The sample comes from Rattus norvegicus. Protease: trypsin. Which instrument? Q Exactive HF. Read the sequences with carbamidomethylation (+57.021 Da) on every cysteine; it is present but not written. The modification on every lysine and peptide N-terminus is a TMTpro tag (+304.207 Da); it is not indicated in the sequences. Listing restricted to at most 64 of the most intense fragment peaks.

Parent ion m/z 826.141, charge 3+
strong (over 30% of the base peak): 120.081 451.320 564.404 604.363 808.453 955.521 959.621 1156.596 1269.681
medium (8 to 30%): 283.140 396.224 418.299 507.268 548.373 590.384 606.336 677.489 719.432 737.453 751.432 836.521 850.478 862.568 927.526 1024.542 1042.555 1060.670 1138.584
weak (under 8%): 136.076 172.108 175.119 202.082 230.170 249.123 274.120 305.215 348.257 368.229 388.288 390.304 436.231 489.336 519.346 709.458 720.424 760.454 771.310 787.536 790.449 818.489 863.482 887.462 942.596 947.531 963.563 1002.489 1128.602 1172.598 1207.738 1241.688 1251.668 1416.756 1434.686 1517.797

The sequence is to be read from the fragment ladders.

With a charge of 3+, the precursor at m/z 826.141 amounts to 2475.401 Da as a neutral molecule.

y ions: C-terminus first, starting mass water plus a proton (19.018):
y1 451.320: +432.302 = K(+304.21)
y2 564.404: +113.084 = L/I
y3 677.489: +113.085 = L/I
y5 862.568: +185.079 = a gap that could be A + N, or G + Q
y6 959.621: +97.053 = P
y7 1060.670: +101.049 = T
y8 1207.738: +147.068 = F
Subtract the last y ion from the whole peptide (MH+): 1268.67 = a stretch of undetermined residues

Starting from a proton (1.007), the b series reads from the N-terminus:
b1 418.299: +417.292 = L/I with the terminal +304.21
b2 489.336: +71.037 = A
b3 604.363: +115.027 = D
b4 751.432: +147.069 = F
b5 808.453: +57.021 = G
b6 955.521: +147.068 = F
b7 1042.555: +87.034 = S
b8 1156.596: +114.041 = N
b9 1269.681: +113.085 = L/I
b10 1416.756: +147.075 = F
b11 1517.797: +101.041 = T

Combined: LADFGFSNLFTP[185.079]LLK. These steps give only the mass of each gap. L is written for L/I.

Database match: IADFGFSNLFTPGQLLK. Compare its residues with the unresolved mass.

GQ accounts for the 185.079 gap (calc. 185.080).
Whole peptide: calculated 2475.402 Da, measured 2475.401.

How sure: near certain
Explained peaks: 120.081 Imm-F; 202.082 internal SN; 249.123 internal FT; 283.140 internal PGQ; 305.215 whole tag; 390.304 a1; 396.224 internal PGQL; 418.299 b1; 451.320 y1; 489.336 b2; 564.404 y2; 604.363 b3; 677.489 y3; 751.432 b4; 787.536 y4-H2O; 790.449 b5-H2O; 808.453 b5; 862.568 y5; 927.526 a6; 942.596 y6-NH3; 955.521 b6; 959.621 y6; 1024.542 b7-H2O; 1042.555 b7; 1060.670 y7; 1128.602 a8; 1138.584 b8-H2O; 1156.596 b8; 1207.738 y8; 1241.688 a9; 1251.668 b9-H2O; 1269.681 b9; 1416.756 b10; 1517.797 b11
Another precursor seems to contribute: ITAFVPNDGCLNFIEENDEVLVAGFGR, charge 4, m/z 825.92; its peaks: 175.119 y1; 436.231 y4; 507.268 y5; 519.346 b2; 590.384 b3; 606.336 y6; 737.453 b4; 818.489 y8; 836.521 b5; 947.531 y9; 1434.686 y13